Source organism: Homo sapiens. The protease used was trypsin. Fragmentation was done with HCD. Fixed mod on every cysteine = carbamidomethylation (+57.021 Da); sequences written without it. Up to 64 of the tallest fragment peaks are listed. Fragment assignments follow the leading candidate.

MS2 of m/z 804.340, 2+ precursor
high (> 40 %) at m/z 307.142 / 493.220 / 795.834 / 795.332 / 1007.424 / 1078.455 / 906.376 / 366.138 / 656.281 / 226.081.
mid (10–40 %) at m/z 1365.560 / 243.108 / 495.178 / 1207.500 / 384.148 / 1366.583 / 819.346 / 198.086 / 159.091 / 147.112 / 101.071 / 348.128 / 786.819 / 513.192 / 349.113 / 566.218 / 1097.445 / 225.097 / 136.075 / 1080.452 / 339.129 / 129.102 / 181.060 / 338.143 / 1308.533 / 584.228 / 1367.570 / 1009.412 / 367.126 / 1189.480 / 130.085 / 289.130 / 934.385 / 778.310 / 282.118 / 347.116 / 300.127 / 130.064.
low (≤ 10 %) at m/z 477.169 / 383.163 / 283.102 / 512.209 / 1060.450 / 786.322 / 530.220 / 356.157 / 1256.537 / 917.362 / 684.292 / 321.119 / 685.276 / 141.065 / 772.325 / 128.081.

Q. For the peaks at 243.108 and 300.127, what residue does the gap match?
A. gap=57.019; residue=glycine (G); residue mass=57.021

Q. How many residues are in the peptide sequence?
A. Peptide length = 13 residues.

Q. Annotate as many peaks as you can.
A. y1 +K 147.11; y2 +C 307.14; y3 +W 493.22; y4 +Y 656.28; y5 +Y 819.35; y6 +S 906.38; y7 +T 1007.42; y8 +A 1078.46; y9 +E 1207.50; y11 +GT 1365.56; b2 +QN 243.11; b3 +G 300.13; b5 +TE 530.22; y1-H2O 129.10; y1-NH3 130.09; y2-H2O 289.13; y8-H2O 1060.45; y9-H2O 1189.48; b2-H2O 225.10; b2-NH3 226.08; b3-H2O 282.12; b3-NH3 283.10; b4-H2O 383.16; b4-NH3 384.15; b5-H2O 512.21; b5-NH3 513.19; b6-NH3 584.23; b7-H2O 684.29; b7-NH3 685.28; b9-H2O 934.39; b10-H2O 1097.45; a1 101.07; prec-H2O 2+ 795.33; prec-NH3 2+ 795.83; internal WC 347.12; imm. Y 136.08; imm. W 159.09

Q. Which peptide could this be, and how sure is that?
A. QNGTEATSYYWCK (prob. 0.99)